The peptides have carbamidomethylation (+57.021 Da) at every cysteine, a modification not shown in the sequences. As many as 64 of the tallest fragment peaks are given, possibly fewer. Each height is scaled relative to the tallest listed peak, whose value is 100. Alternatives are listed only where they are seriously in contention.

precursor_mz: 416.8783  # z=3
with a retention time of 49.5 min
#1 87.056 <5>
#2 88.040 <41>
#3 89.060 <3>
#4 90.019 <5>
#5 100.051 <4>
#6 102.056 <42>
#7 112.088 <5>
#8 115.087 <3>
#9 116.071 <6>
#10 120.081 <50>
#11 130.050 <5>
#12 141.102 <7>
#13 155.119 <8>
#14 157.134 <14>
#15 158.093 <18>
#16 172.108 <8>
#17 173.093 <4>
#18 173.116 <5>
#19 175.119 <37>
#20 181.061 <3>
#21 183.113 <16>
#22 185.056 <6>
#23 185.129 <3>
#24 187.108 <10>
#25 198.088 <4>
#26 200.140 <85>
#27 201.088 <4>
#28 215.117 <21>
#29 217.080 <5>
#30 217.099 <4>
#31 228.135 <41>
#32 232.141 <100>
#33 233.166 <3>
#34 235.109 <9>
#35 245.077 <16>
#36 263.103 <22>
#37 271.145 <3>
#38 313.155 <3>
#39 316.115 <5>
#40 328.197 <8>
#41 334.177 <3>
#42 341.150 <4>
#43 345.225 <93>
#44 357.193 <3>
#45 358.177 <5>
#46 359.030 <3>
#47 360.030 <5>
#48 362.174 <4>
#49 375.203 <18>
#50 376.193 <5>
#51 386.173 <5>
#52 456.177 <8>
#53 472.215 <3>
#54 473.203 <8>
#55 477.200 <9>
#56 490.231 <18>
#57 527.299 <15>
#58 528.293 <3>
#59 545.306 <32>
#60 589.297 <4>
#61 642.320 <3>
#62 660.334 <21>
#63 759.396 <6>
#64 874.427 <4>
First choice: NLFDVDEAIGR
P(correct): 99%
Other contenders: nothing close
PTMs: none
Elemental formula: C54H85N15O19
From protein: Ketol-acid reductoisomerase, mitochondrial (FUG_LOCUS35183, A0A4E9E472)
Species: Gibberella zeae
Neutral mass: 1247.613 Da
Order not fixed by the main ion series: N1-L2, E7-A8
Identified fragments:
87.056 a1
88.040 imm D
102.056 imm E
112.088 imm R-NH3
120.081 imm F
157.134 internal AI-CO
158.093 y1-NH3
173.093 internal EA-CO
173.116 y3++
175.119 y1
185.129 internal AI
200.140 a2
201.088 internal EA
215.117 y2-NH3
217.080 internal DE-CO
228.135 b2
232.141 y2
235.109 internal FD-CO
245.077 internal DE
263.103 internal FD
316.115 internal DEA
328.197 y3-NH3
345.225 y3
357.193 b3-H2O
358.177 b3-NH3
362.174 internal FDV
375.203 b3
473.203 b4-NH3
477.200 internal FDVD
490.231 b4
527.299 y5-H2O
545.306 y5
589.297 b5
642.320 y6-H2O
660.334 y6
759.396 y7
874.427 y8

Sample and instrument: The biological material was derived from Fusarium graminearum. Sample conditions: extract: stress granule-enriched fraction. The protease used was trypsin. Source instrument: Q Exactive.